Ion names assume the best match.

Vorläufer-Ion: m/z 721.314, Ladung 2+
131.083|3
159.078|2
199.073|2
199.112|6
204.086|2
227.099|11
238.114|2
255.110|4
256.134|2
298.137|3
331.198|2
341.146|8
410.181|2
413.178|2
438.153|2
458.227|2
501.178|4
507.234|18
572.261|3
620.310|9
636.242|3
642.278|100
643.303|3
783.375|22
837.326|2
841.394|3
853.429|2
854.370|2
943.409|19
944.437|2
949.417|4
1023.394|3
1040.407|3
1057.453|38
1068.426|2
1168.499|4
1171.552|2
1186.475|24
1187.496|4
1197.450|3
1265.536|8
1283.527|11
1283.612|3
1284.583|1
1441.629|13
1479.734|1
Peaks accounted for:
  507.23 y4
  620.31 y5 +I
  783.38 y6 +Y
  943.41 y7 +C(cam)
  1057.45 y8 +N
  1186.48 y9 +E
  1283.53 y10 +P
  642.28 y10^2
  159.08 b2 +SA
  256.13 b3 +P
  1168.50 y9-H2O
  1265.54 y10-H2O
  131.08 a2
  298.14 int. APE
  341.15 int. PEN
  501.18 int. PENC(cam)
Match: SAPENC(cam)YISMNR
How sure: firm
Formula: C58H92N18O21S2
Backbone bonds with an ion: 7 of 11
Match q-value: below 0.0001
Precursor neutral mass: 1440.613 Da
Order not shown by the fragments: S1-A2, S9-R12

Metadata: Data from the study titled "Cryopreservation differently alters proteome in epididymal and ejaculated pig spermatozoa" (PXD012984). The sample originates from Sus scrofa domesticus. Sample conditions: material: spermatozoa. Protein cleavage by trypsin. Analysis was carried out on TripleTOF 5600.